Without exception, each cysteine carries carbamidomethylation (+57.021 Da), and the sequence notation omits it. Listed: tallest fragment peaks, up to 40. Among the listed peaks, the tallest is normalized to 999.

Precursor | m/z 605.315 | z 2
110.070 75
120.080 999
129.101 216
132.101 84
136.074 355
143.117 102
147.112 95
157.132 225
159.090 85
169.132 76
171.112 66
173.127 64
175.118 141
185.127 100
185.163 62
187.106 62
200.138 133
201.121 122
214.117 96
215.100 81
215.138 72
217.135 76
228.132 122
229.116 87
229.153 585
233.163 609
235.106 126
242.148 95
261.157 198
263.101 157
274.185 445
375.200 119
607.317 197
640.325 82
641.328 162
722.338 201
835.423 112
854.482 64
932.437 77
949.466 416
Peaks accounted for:
175.118,y1 +R
274.185,y2 +V
607.317,y5 +FAD
722.338,y6 +D
835.423,y7 +L
949.466,y8 +N
261.157,b2 +FI
375.200,b3 +N
932.437,y8-17
233.163,a2
187.106,internal DV-28
200.138,internal IN-28
201.121,internal LD-28
215.100,internal DV
228.132,internal IN
229.116,internal LD
235.106,internal DF-28
263.101,internal DF
120.080,imm. F
Peptide call: FINLDFADVR (very high)
Calculated monoisotopic mass: 1208.6190 Da
Bond coverage: 6 of 9
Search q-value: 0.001
Observed mass: 1208.615 Da

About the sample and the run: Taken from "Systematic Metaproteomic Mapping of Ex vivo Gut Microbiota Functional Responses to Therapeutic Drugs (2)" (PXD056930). Recorded for this sample: organism: human gut metagenome; material: feces (ex vivo cultured gut microbiota). Proteins were proteolysed with trypsin. Fragmentation by HCD; spectra measured on Orbitrap Exploris 480.